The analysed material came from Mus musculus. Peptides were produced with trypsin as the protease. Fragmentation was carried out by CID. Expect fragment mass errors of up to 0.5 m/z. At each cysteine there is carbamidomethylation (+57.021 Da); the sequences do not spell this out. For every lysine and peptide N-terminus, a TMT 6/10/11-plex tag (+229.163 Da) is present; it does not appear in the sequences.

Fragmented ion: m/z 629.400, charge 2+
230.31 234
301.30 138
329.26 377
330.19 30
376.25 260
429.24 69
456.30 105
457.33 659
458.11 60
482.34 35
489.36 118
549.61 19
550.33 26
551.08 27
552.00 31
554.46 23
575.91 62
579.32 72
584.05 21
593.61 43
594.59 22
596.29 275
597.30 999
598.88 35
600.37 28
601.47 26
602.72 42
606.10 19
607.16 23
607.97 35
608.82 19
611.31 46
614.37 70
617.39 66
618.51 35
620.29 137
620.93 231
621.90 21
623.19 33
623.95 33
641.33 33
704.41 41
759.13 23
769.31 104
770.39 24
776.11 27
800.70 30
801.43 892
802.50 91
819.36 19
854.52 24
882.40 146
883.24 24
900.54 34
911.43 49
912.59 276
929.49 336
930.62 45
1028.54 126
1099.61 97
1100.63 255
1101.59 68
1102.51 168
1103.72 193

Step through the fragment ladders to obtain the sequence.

The precursor at m/z 629.400, charge 2+, has a neutral mass of 1256.785 Da.

y ladder from the C-terminus, baseline water + proton = 19.018:
y1 376.25: +357.23 = K(+229.16)
y2 489.36: +113.11 = L/I
y3 617.39: +128.03 = Q
y4 704.41: +87.02 = S
y5 801.43: +97.02 = P
y6 929.49: +128.06 = Q
What remains between the final y ion and the whole peptide (MH+)? 328.30 = V with the terminal +229.16

We read the b series from the N-terminus, starting from a proton (1.007):
b1 329.26: +328.25 = V with the terminal +229.16
b2 457.33: +128.07 = Q
b3 554.46: +97.13 = P
b4 641.33: +86.87 = S
b5 769.31: +127.98 = Q
b6 882.40: +113.09 = L/I
Last b ion to MH+ minus water: 357.38 = K(+229.16)

This spectrum was matched to VQPSQIK, which has a computed mass of 1256.786 Da. Note that the steps do not separate L from I.

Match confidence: confident, 99%
Annotated peaks:
  801.43 y5+
  457.33 b2+
  329.26 b1+
  929.49 y6+
  912.59 y6-NH3+
  376.25 y1+
  882.40 b6+
  301.30 a1+
  620.29 prec-H2O++
  489.36 y2+
  456.30 y6-H2O++
  769.31 b5+
  802.50 y5+ isotope
  429.24 a2+
  617.39 y3+
  911.43 y6-H2O+
  930.62 y6+ isotope
  704.41 y4+
  618.51 y3+ isotope
  623.19 b4-H2O+
  641.33 b4+
  600.37 y3-NH3+
  854.52 a6+
  883.24 b6+ isotope
  770.39 b5+ isotope
  554.46 b3+